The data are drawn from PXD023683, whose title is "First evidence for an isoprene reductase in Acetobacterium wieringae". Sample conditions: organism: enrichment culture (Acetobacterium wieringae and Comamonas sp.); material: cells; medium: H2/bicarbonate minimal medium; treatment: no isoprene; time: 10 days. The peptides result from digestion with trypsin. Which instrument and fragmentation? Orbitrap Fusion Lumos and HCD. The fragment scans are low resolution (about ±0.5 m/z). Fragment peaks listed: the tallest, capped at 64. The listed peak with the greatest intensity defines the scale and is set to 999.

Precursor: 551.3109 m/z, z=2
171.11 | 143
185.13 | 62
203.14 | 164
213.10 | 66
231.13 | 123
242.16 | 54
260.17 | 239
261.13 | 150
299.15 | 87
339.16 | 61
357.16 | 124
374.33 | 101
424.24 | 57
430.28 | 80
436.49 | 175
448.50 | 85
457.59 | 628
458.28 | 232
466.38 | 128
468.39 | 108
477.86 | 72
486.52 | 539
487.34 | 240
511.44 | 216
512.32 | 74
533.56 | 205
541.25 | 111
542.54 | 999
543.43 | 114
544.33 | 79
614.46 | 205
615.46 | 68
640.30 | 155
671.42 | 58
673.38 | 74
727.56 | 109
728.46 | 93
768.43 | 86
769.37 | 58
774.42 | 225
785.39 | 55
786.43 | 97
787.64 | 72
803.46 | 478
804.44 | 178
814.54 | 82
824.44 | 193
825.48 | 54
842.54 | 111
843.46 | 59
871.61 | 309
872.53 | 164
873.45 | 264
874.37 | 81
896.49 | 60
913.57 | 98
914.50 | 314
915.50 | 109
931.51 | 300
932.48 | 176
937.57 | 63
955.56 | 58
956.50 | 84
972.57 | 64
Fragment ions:
m/z 486.52: y4
m/z 614.46: y5
m/z 727.56: y6
m/z 814.54: y7
m/z 871.61: y8
m/z 436.49: y8(2+)
m/z 972.57: y9
m/z 231.13: b2
m/z 842.54: b8
m/z 242.16: y2-18
m/z 468.39: y4-18
m/z 213.10: b2-18
m/z 357.16: b4-18
m/z 824.44: b8-18
m/z 937.57: b9-18
m/z 203.14: a2
m/z 260.17: y2 or a3
m/z 542.54: p-18(2+)
m/z 487.34: y4 M+1
m/z 615.46: y5 M+1
m/z 843.46: b8 M+1
m/z 872.53: y8 M+1
Suggested sequence: ETGSIKPELK (0.99)
Mods: none
Elemental formula: C48H84N12O17
Monoisotopic mass: 1100.6077 Da
Precursor error: -0.4 ppm
Matched intensity: 42%
Precursor neutral mass: 1100.607 Da
Stretches of unproven order: P7-E8, L9-K10